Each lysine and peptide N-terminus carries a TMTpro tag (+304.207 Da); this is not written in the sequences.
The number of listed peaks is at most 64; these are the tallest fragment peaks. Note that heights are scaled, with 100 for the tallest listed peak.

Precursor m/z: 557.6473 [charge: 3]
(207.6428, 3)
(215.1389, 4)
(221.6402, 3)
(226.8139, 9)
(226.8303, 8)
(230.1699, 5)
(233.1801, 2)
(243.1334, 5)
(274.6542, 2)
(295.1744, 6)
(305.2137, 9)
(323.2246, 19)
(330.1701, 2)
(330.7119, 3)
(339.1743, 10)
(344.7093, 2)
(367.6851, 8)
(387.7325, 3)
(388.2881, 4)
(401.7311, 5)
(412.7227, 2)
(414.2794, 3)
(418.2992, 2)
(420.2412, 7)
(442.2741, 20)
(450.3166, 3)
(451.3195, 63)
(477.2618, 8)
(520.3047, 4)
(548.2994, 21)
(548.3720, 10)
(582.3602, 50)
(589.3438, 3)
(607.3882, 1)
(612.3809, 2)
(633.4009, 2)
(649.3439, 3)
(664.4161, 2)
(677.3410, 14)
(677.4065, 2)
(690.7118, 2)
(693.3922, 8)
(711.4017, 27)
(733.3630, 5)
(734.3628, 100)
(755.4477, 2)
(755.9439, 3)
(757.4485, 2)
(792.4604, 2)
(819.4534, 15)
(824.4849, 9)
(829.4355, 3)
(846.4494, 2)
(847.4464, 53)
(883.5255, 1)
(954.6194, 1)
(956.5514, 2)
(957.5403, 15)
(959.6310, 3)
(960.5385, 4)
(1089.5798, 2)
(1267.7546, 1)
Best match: DGAEGLLEMK
Probability: 99%
PTMs: only the fixed ones
Precursor mass error: -0.3 ppm
Bonds covered: 9 of 9
Protein: Protein-glutamate methylesterase/protein-glutamine glutaminase (cheB, P62635)
Protein positions: 293-302
Taxon: Bdellovibrio bacteriovorus
Neutral mass: 1669.920 Da
Ions assigned: 451.3195: y1+; 582.3602: y2+; 711.4017: y3+; 824.4849: y4+; 420.2412: b1+; 477.2618: b2+; 548.2994: b3+; 677.3410: b4+; 734.3628: b5+; 847.4464: b6+; 960.5385: b7+; 1089.5798: b8+; 693.3922: y3-H2O+; 829.4355: b6-H2O+; 520.3047: a3+; 649.3439: a4+; 819.4534: a6+; 215.1389: LE-CO internal; 243.1334: LE internal; 305.2137: intact tag

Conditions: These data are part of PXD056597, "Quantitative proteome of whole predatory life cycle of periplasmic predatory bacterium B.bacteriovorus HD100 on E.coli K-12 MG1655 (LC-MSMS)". The sample analysed here came from Bdellovibrio bacteriovorus HD100. Sample conditions: strain: HD100 and K-12 MG1655; material: cell pellet; genotype: wild type; medium: Ca/HEPES buffer. Enzyme: trypsin. Run on Orbitrap Fusion Lumos.